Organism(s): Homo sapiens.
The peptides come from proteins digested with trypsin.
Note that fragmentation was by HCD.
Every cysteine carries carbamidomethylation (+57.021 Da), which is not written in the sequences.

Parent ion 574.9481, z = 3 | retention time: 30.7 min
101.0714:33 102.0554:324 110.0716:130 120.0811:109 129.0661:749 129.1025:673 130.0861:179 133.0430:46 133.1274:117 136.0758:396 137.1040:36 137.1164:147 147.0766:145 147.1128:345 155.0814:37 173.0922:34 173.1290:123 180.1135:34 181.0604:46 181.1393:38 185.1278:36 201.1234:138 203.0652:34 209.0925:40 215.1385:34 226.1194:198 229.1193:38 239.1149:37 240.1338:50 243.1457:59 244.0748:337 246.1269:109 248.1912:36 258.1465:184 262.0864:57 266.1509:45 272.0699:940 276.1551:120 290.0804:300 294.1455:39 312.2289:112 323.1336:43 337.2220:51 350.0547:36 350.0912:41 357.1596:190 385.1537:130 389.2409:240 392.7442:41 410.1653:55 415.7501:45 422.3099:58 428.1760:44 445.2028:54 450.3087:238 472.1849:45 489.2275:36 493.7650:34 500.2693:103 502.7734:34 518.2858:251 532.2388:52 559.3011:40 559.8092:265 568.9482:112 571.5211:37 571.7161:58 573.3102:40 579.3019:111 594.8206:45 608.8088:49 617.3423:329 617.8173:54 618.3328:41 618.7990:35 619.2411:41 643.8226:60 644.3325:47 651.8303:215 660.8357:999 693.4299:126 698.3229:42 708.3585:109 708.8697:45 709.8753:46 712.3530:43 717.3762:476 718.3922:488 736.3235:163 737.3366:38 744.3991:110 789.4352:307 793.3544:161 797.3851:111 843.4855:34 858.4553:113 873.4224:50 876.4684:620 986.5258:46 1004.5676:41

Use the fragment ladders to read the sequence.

The precursor ion at m/z 574.9481 carries charge 3+, so its neutral mass is 1721.822 Da.

From the C-terminus, the y series, with water plus one proton (19.018) as its origin:
y1 147.1128: +128.0950 = K
y2 276.1551: +129.0423 = E
y3 389.2409: +113.0858 = L/I
y4 518.2858: +129.0449 = E
y5 617.3423: +99.0565 = V
y6 718.3922: +101.0499 = T
y7 789.4352: +71.0430 = A
y8 876.4684: +87.0332 = S
y9 1004.5676: +128.0992 = K
Last y ion to MH+: 718.26 = an unassigned stretch

Result: <gap 718.26>KSATVELEK, incomplete where a mass is shown. L = Leu or Ile.

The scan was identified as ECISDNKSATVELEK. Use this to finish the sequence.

EC(+57.02)ISDN weighs 718.259, for the gap of 718.26.
Peptide mass: 1721.814 Da (calculated).

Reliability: secure, 99%
Annotation:
* 147.11 = y1
* 276.16 = y2
* 389.24 = y3
* 518.29 = y4
* 617.34 = y5
* 718.39 = y6
* 789.44 = y7
* 876.47 = y8
* 1004.57 = y9
* 559.81 = y10++
* 660.84 = y12++
* 717.38 = y13++
* 797.39 = y14++
* 290.08 = b2
* 129.10 = y1-H2O
* 130.09 = y1-NH3
* 258.15 = y2-H2O
* 500.27 = y4-H2O
* 858.46 = y8-H2O
* 608.81 = y11-NH3++
* 651.83 = y12-H2O++
* 708.36 = y13-H2O++
* 708.87 = y13-NH3++
* 272.07 = b2-H2O
* 385.15 = b3-H2O
* 472.18 = b4-H2O
* 102.06 = a1
* 262.09 = a2
* 568.95 = p-H2O+++
* 155.08 = internal AT-H2O
* 173.09 = internal AT
* 173.13 = internal IS-CO
* 201.12 = internal IS
* 203.07 = internal SD
* 229.12 = internal VE
* 243.15 = internal NK
* 445.20 = internal SDNK
* 133.04 = immonium C(cam)